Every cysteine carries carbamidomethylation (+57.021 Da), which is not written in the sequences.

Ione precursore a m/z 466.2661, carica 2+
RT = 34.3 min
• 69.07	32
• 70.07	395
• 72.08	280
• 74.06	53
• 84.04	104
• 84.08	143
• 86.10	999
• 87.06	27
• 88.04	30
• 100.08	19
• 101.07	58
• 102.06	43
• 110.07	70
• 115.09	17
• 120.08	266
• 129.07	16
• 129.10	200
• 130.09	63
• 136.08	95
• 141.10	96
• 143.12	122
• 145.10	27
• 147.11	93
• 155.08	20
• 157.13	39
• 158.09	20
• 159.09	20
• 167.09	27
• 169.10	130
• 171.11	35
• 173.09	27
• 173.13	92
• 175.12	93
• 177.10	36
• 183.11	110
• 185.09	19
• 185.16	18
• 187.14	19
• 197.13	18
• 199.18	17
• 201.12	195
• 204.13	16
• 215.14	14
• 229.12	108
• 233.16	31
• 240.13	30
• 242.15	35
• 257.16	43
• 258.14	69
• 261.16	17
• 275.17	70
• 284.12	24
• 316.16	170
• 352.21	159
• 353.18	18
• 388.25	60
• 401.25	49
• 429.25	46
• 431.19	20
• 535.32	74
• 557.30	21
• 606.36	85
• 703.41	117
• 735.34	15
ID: IDPAFIQK
Reliability: confident
Modifications: none
Calculated monoisotopic mass: 930.5175 Da
Matched intensity: 72%
Backbone bonds with an ion: 6 of 7
Protein: Fe-S metabolism associated domain-containing protein (PTTT1_LOCUS52231, A0A8J9SH24)
Protein positions: 87-94
Organism: Phaeodactylum tricornutum
Peak annotations:
immonium P: 70.07
immonium Q-NH3: 84.04
immonium K-NH3: 84.08
immonium L/I: 86.10
immonium D: 88.04
immonium Q: 101.07
immonium F: 120.08
y(1)-H2O: 129.10
y(1)-NH3: 130.09
internal PA-CO: 141.10
y(1): 147.11
internal PA: 169.10
a(2): 201.12
b(2): 229.12
internal FI-CO: 233.16
internal IQ: 242.15
y(2)-H2O: 257.16
y(2)-NH3: 258.14
internal FI: 261.16
y(2): 275.17
internal DPA: 284.12
internal PAF: 316.16
y(6)++: 352.21
y(3): 388.25
internal PAFI: 429.25
internal DPAF: 431.19
y(4): 535.32
internal PAFIQ: 557.30
y(5): 606.36
y(6): 703.41

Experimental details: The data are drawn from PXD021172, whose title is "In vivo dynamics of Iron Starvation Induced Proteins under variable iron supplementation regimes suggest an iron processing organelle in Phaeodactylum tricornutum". The sample analysed here came from Phaeodactylum tricornutum. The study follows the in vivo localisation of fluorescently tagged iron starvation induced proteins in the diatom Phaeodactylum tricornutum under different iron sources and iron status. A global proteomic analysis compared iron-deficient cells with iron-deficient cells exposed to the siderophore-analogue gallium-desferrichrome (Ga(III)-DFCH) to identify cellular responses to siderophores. Recorded for this sample: material: cells. Digestion was done with trypsin. The mass spectrometer used for acquisition was Q Exactive Plus.